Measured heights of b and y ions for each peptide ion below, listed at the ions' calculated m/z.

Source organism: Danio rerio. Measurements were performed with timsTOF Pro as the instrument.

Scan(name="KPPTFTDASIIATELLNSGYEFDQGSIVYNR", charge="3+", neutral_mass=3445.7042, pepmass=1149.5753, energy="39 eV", peak_list=[(289.162, 1.000, "y2"), (452.225, 0.617, "y3"), (551.294, 0.148, "y4"), (621.840, 0.778, "b12²⁺"), (664.318, 0.259, "y11²⁺"), (664.378, 0.247, "y5"), (672.364, 0.617, "b13²⁺"), (736.885, 0.729, "b14²⁺"), (751.410, 0.271, "y6"), (787.398, 0.729, "b7"), (793.427, 0.185, "b15²⁺"), (808.431, 0.654, "y7"), (817.876, 0.729, "y14²⁺"), (849.969, 0.358, "b16²⁺"), (874.897, 0.481, "y15²⁺"), (906.991, 0.333, "b17²⁺"), (931.439, 0.556, "y16²⁺"), (936.490, 0.111, "y8"), (950.507, 0.457, "b18²⁺"), (979.017, 0.481, "b19²⁺"), (987.981, 0.259, "y17²⁺"), (1051.517, 0.704, "y9"), (1052.503, 0.629, "y18²⁺"), (1058.552, 0.247, "b10"), (1060.549, 0.432, "b20²⁺"), (1125.070, 0.284, "b21²⁺"), (1138.545, 0.531, "y20²⁺"), (1171.636, 0.691, "b11"), (1198.585, 0.617, "y10"), (1198.605, 0.235, "b22²⁺"), (1242.673, 0.136, "b12"), (1256.118, 0.321, "b23²⁺"), (1320.147, 0.617, "b24²⁺"), (1327.628, 0.395, "y11"), (1392.174, 0.148, "b26²⁺"), (1448.716, 0.333, "b27²⁺"), (1498.250, 0.148, "b28²⁺"), (1579.782, 0.284, "b29²⁺"), (1634.745, 0.111, "y14"), (1636.803, 0.136, "b30²⁺")])

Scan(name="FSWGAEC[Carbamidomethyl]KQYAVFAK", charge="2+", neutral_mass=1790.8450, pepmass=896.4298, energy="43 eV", peak_list=[(365.218, 0.750, "y3"), (464.287, 1.000, "y4"), (478.208, 0.750, "b4"), (535.324, 0.600, "y5"), (549.246, 0.275, "b5"), (678.288, 0.250, "b6"), (698.387, 0.800, "y6"), (826.446, 0.600, "y7"), (838.319, 0.350, "b7"), (1094.472, 0.550, "b9"), (1114.571, 0.250, "y9"), (1243.614, 0.550, "y10"), (1328.573, 0.525, "b11"), (1371.673, 0.600, "y12")])

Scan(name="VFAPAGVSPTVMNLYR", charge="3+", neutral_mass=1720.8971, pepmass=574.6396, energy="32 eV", peak_list=[(247.144, 0.200, "b2"), (318.181, 0.842, "b3"), (338.182, 1.000, "y2"), (398.213, 0.379, "y6²⁺"), (415.234, 0.411, "b4"), (451.266, 0.579, "y3"), (486.271, 0.737, "b5"), (497.263, 0.558, "y8²⁺"), (540.779, 0.432, "y9²⁺"), (543.293, 0.642, "b6"), (565.309, 0.726, "y4"), (642.361, 0.621, "b7"), (696.350, 0.242, "y5"), (729.393, 0.189, "b8"), (795.418, 0.221, "y6"), (896.466, 0.284, "y7"), (993.519, 0.411, "y8"), (1026.562, 0.232, "b11"), (1080.551, 0.200, "y9"), (1236.641, 0.442, "y11")])

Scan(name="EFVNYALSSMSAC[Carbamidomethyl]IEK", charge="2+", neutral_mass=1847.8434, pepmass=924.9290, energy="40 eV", peak_list=[(277.118, 0.679, "b2"), (376.187, 0.170, "b3"), (490.230, 0.453, "b4"), (549.270, 0.679, "y4"), (653.293, 0.208, "b5"), (724.330, 0.340, "b6"), (924.446, 0.396, "b8"), (925.412, 0.434, "y8"), (1012.444, 0.660, "y9"), (1125.528, 0.849, "y10"), (1196.565, 0.189, "y11"), (1359.628, 1.000, "y12")])

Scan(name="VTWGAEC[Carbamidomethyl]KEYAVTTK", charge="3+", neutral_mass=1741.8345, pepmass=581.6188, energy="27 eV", peak_list=[(248.160, 0.284, "y2"), (341.692, 0.306, "y6²⁺"), (349.208, 0.455, "y3"), (444.224, 0.224, "b4"), (448.277, 0.090, "y4"), (470.261, 0.172, "y8²⁺"), (515.261, 0.306, "b5"), (519.314, 0.134, "y5"), (550.276, 0.306, "y9²⁺"), (614.798, 0.440, "y10²⁺"), (648.290, 0.403, "b11²⁺"), (650.316, 0.440, "y11²⁺"), (678.827, 0.761, "y12²⁺"), (682.377, 0.448, "y6"), (697.824, 0.082, "b12²⁺"), (771.867, 0.724, "y13²⁺"), (811.420, 0.425, "y7"), (822.390, 1.000, "y14²⁺"), (939.515, 0.149, "y8"), (1099.545, 0.067, "y9")])

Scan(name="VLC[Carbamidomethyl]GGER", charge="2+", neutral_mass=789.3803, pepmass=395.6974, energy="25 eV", peak_list=[(304.162, 0.437, "y2"), (361.183, 0.076, "y3"), (418.204, 0.739, "y4"), (487.233, 0.311, "b5"), (578.235, 0.941, "y5"), (691.319, 1.000, "y6")])

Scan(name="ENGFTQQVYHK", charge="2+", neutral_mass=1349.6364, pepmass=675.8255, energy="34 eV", peak_list=[(284.172, 1.000, "y2"), (301.114, 0.585, "b3"), (447.235, 0.646, "y3"), (448.183, 0.585, "b4"), (546.303, 0.463, "y4"), (549.230, 0.476, "b5"), (674.362, 0.500, "y5"), (802.421, 0.390, "y6"), (805.348, 0.268, "b7"), (903.468, 0.244, "y7"), (1050.537, 0.476, "y8")])

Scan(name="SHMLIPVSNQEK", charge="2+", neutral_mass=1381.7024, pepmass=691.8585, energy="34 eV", peak_list=[(225.098, 0.076, "b2"), (276.155, 0.170, "y2"), (356.139, 0.374, "b3"), (404.214, 0.162, "y3"), (469.223, 0.313, "b4"), (518.257, 0.102, "y4"), (582.307, 0.777, "b5"), (605.289, 0.238, "y5"), (679.360, 0.091, "b6"), (704.357, 0.102, "y6"), (778.428, 0.132, "b7"), (801.410, 1.000, "y7"), (914.494, 0.140, "y8"), (979.503, 0.181, "b9"), (1027.578, 0.087, "y9"), (1158.619, 0.162, "y10")])

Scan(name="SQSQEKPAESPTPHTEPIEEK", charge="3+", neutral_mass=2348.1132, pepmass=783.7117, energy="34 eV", peak_list=[(216.098, 0.241, "b2"), (276.155, 0.287, "y2"), (405.198, 0.306, "y3"), (431.188, 0.111, "b4"), (491.746, 0.491, "y8²⁺"), (536.749, 0.519, "b10²⁺"), (540.272, 0.741, "y9²⁺"), (560.231, 0.269, "b5"), (615.335, 0.380, "y5"), (639.322, 0.259, "y11²⁺"), (682.838, 0.509, "y12²⁺"), (688.326, 0.417, "b6"), (752.855, 0.722, "b14²⁺"), (782.878, 0.093, "y14²⁺"), (785.379, 0.583, "b7"), (803.379, 0.083, "b15²⁺"), (831.404, 1.000, "y15²⁺"), (845.425, 0.204, "y7"), (867.900, 0.370, "b16²⁺"), (895.452, 0.417, "y16²⁺"), (972.969, 0.417, "b18²⁺"), (985.458, 0.194, "b9"), (1037.490, 0.083, "b19²⁺"), (1067.519, 0.509, "y19²⁺"), (1072.491, 0.083, "b10"), (1079.537, 0.093, "y9"), (1102.011, 0.657, "b20²⁺"), (1270.591, 0.537, "b12")])

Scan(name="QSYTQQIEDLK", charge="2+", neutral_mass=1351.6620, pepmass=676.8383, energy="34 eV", peak_list=[(260.197, 1.000, "y2"), (375.224, 0.469, "y3"), (379.161, 0.230, "b3"), (480.209, 0.292, "b4"), (504.266, 0.655, "y4"), (608.267, 0.239, "b5"), (617.350, 0.089, "y5"), (736.326, 0.080, "b6"), (745.409, 0.558, "y6"), (873.468, 0.398, "y7"), (974.515, 0.398, "y8"), (1137.579, 0.168, "y9"), (1206.564, 0.345, "b10")])

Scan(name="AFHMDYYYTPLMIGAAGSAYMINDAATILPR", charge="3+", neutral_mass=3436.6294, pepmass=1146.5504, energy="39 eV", peak_list=[(272.172, 0.182, "y2"), (383.155, 0.081, "b6²⁺"), (385.256, 1.000, "y3"), (498.340, 0.224, "y4"), (599.388, 0.302, "y5"), (602.239, 0.130, "b5"), (670.425, 0.114, "y6"), (689.363, 0.175, "y12²⁺"), (701.810, 0.136, "b11²⁺"), (741.462, 0.123, "y7"), (765.302, 0.032, "b6"), (767.331, 0.058, "b12²⁺"), (796.909, 0.071, "y15²⁺"), (823.873, 0.107, "b13²⁺"), (832.427, 0.088, "y16²⁺"), (852.383, 0.214, "b14²⁺"), (856.489, 0.097, "y8"), (867.946, 0.198, "y17²⁺"), (887.902, 0.195, "b15²⁺"), (923.421, 0.088, "b16²⁺"), (928.366, 0.065, "b7"), (951.931, 0.127, "b17²⁺"), (970.532, 0.273, "y9"), (995.447, 0.195, "b18²⁺"), (1018.519, 0.032, "y20²⁺"), (1030.966, 0.075, "b19²⁺"), (1083.616, 0.133, "y10"), (1091.429, 0.084, "b8"), (1112.498, 0.192, "b20²⁺"), (1123.587, 0.123, "y22²⁺"), (1174.111, 0.084, "y23²⁺"), (1178.018, 0.045, "b21²⁺"), (1192.477, 0.032, "b9"), (1214.656, 0.045, "y11"), (1234.560, 0.062, "b22²⁺"), (1291.581, 0.071, "b23²⁺"), (1377.719, 0.032, "y12"), (1384.613, 0.114, "b25²⁺"), (1448.757, 0.075, "y13"), (1527.198, 0.136, "b28²⁺"), (1583.740, 0.032, "b29²⁺")])

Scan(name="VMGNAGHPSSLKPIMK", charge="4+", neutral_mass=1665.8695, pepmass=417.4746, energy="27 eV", peak_list=[(278.153, 0.389, "y2"), (391.237, 0.328, "y3"), (452.270, 0.036, "y8²⁺"), (488.290, 1.000, "y4"), (500.797, 0.166, "y9²⁺"), (530.239, 0.198, "b6"), (569.326, 0.121, "y10²⁺"), (597.837, 0.085, "y11²⁺"), (616.385, 0.138, "y5"), (633.355, 0.194, "y12²⁺"), (690.377, 0.219, "y13²⁺"), (718.888, 0.300, "y14²⁺"), (729.469, 0.049, "y6"), (816.501, 0.125, "y7"), (903.533, 0.154, "y8"), (1000.586, 0.308, "y9"), (1137.645, 0.036, "y10")])